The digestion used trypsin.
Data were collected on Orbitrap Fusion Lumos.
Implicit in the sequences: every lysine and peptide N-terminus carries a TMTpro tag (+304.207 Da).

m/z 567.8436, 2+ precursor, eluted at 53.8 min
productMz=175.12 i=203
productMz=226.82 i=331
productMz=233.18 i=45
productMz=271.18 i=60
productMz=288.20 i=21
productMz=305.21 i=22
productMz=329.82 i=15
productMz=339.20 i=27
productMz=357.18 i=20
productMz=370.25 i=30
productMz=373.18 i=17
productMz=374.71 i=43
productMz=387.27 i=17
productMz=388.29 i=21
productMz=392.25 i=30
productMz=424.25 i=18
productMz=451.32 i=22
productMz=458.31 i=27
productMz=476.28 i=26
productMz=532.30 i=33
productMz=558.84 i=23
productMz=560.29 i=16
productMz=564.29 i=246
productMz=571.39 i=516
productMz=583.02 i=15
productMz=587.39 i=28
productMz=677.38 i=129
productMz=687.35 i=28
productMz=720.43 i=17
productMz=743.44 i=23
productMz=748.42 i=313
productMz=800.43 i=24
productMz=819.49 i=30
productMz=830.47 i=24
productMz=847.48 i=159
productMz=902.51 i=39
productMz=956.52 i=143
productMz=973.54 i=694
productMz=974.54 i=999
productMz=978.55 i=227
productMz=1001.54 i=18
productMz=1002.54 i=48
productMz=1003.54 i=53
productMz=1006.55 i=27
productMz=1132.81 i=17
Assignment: SGDIAVLR
Reliability: 99%
Also possible: none found
PTMs: only the fixed ones; Formula: C43[13C]7H88N12[15N]2O15; Calculated mass: 1133.6729 Da; Bonds covered: 6 of 7; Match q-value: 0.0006; Measured neutral mass: 1133.673 Da; Residues whose order the peaks leave open: G2-D3
Assignments:
productMz=175.12 i=203 annotation=y1
productMz=226.82 i=331 annotation=none
productMz=233.18 i=45 annotation=none
productMz=271.18 i=60 annotation=y2-NH3
productMz=288.20 i=21 annotation=y2
productMz=305.21 i=22 annotation=tag ion
productMz=329.82 i=15 annotation=none
productMz=339.20 i=27 annotation=none
productMz=357.18 i=20 annotation=internal-GDIA
productMz=370.25 i=30 annotation=y3-NH3
productMz=373.18 i=17 annotation=none
productMz=374.71 i=43 annotation=none
productMz=387.27 i=17 annotation=y3
productMz=388.29 i=21 annotation=none
productMz=392.25 i=30 annotation=b1
productMz=424.25 i=18 annotation=none
productMz=451.32 i=22 annotation=none
productMz=458.31 i=27 annotation=y4
productMz=476.28 i=26 annotation=none
productMz=532.30 i=33 annotation=none
productMz=558.84 i=23 annotation=p-H2O 2+
productMz=560.29 i=16 annotation=none
productMz=564.29 i=246 annotation=b3
productMz=571.39 i=516 annotation=y5
productMz=583.02 i=15 annotation=none
productMz=587.39 i=28 annotation=none
productMz=677.38 i=129 annotation=b4
productMz=687.35 i=28 annotation=none
productMz=720.43 i=17 annotation=none
productMz=743.44 i=23 annotation=y7
productMz=748.42 i=313 annotation=b5
productMz=800.43 i=24 annotation=none
productMz=819.49 i=30 annotation=a6
productMz=830.47 i=24 annotation=none
productMz=847.48 i=159 annotation=b6
productMz=902.51 i=39 annotation=none
productMz=956.52 i=143 annotation=none
productMz=973.54 i=694 annotation=none
productMz=974.54 i=999 annotation=none
productMz=978.55 i=227 annotation=none
productMz=1001.54 i=18 annotation=none
productMz=1002.54 i=48 annotation=none
productMz=1003.54 i=53 annotation=none
productMz=1006.55 i=27 annotation=none
productMz=1132.81 i=17 annotation=none